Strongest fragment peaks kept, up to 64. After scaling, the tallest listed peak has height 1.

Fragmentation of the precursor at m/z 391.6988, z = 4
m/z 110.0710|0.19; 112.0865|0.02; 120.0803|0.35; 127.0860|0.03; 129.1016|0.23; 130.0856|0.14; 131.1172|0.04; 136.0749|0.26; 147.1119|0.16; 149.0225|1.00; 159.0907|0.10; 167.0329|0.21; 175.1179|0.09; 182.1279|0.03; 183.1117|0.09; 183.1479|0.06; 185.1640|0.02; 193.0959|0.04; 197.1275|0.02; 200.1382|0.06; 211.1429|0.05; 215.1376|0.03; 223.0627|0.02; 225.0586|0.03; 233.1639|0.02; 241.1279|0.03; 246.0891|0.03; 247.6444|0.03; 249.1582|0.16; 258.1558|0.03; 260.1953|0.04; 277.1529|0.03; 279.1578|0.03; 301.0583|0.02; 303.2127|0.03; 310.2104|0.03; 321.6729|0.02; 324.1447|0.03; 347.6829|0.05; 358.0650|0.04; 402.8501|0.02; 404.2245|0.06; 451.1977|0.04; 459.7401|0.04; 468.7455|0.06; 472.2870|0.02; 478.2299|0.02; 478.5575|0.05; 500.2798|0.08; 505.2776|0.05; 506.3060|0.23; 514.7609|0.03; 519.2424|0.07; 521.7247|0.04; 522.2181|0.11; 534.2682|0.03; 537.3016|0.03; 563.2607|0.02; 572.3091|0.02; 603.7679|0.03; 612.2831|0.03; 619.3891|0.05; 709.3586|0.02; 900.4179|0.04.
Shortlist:
  IQVWHEEHGGMLK: 99%
PTMs: none | Formula: C70H106N20O19S | Theoretical neutral mass: 1562.7664 Da | Mass error: -0.2 ppm | Backbone bonds with an ion: 7 of 12 | Source protein: Ezrin b (EZR, A0A671VIE1) | Residues: 245-257 | Observed mass: 1562.766 Da | Order taken from the database: I1-V3, G9-M11
What each peak is: 110.0710: imm. H | 129.1016: y1-H2O+ | 130.0856: y1-NH3+ | 147.1119: y1+ | 159.0907: imm. W | 260.1953: y2+ | 321.6729: y6++ | 505.2776: y5+ | 519.2424: y9++ | 603.7679: y10-NH3++ | 612.2831: y10++ | 900.4179: y8+

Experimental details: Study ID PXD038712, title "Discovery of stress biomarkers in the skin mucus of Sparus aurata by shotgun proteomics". The sample analysed here came from Sparus aurata. Conditions of this sample: material: skin mucus; treatment: repeated net-handling. Digestion protease: trypsin. The mass spectrometer was Q Exactive.